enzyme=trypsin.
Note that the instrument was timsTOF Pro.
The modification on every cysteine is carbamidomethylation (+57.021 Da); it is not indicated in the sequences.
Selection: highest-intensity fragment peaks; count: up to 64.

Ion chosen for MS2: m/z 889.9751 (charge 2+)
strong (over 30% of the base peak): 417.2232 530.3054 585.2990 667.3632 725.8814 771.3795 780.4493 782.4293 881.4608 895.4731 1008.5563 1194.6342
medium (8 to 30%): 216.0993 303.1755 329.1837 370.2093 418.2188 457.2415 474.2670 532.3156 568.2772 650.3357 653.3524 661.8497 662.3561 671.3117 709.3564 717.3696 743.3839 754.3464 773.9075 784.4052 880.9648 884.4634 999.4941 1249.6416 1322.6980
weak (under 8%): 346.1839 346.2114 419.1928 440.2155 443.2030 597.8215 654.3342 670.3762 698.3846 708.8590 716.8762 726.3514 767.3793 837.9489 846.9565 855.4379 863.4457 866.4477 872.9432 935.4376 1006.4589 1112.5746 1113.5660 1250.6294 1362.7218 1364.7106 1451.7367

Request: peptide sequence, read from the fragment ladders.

The neutral mass of the precursor (m/z 889.9751, 2+) is 1777.936 Da.

y series, read from the C-terminus, beginning at water plus a proton (19.018):
y2 303.1755: +284.1577 = maybe Q + R; order not shown
y3 417.2232: +114.0477 = N
y4 530.3054: +113.0822 = L/I
y5 667.3632: +137.0578 = H
y6 780.4493: +113.0861 = L/I
y7 895.4731: +115.0238 = D
y8 1008.5563: +113.0832 = L/I
y9 1194.6342: +186.0779 = W
y10 1322.6980: +128.0638 = Q
Beyond the last y ion, up to the whole peptide (MH+): 456.24 = a stretch that the mass alone does not identify

b series (read from the N-terminus; start 1.007, a proton):
b2 216.0993: +215.0920 = maybe N + T, or Q + S; order not shown
b3 329.1837: +113.0844 = L/I
b4 457.2415: +128.0578 = Q
b5 585.2990: +128.0575 = Q
b6 771.3795: +186.0805 = W
b7 884.4634: +113.0839 = L/I
b8 999.4941: +115.0307 = D
b9 1112.5746: +113.0805 = L/I
b10 1249.6416: +137.0670 = H
b11 1362.7218: +113.0802 = L/I
Taking water and the last b ion from MH+ leaves 398.21 = a stretch that the mass alone does not identify

These singly charged ions give only part of the sequence: <gap 215.0920>LQQWLDLHLN<gap 284.1577>. Any L could be I.

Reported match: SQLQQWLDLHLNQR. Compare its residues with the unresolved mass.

The gap of 215.0920 is SQ, calculated 215.091.
The gap of 284.1577 is QR, calculated 284.160.
Its calculated mass is 1777.922 Da, and the precursor gives 1777.936.

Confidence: 99%
Interpreted peaks: 216.10 is b2; 303.18 is y2; 329.18 is b3; 370.21 is internal QLQ; 417.22 is y3; 440.22 is b4-NH3; 443.20 is internal QQW; 457.24 is b4; 530.31 is y4; 568.28 is b5-NH3; 585.30 is b5; 597.82 is y9++; 650.34 is y5-NH3; 661.85 is y10++; 667.36 is y5; 716.88 is y11-H2O++; 717.37 is y11-NH3++; 725.88 is y11++; 743.38 is a6; 754.35 is b6-NH3; 771.38 is b6; 773.91 is y12-NH3++; 780.45 is y6; 782.43 is y12++; 837.95 is y13-NH3++; 866.45 is b7-H2O; 880.96 is precursor-H2O++; 881.46 is precursor-NH3++; 884.46 is b7; 895.47 is y7; 999.49 is b8; 1008.56 is y8; 1112.57 is b9; 1194.63 is y9; 1249.64 is b10; 1322.70 is y10; 1362.72 is b11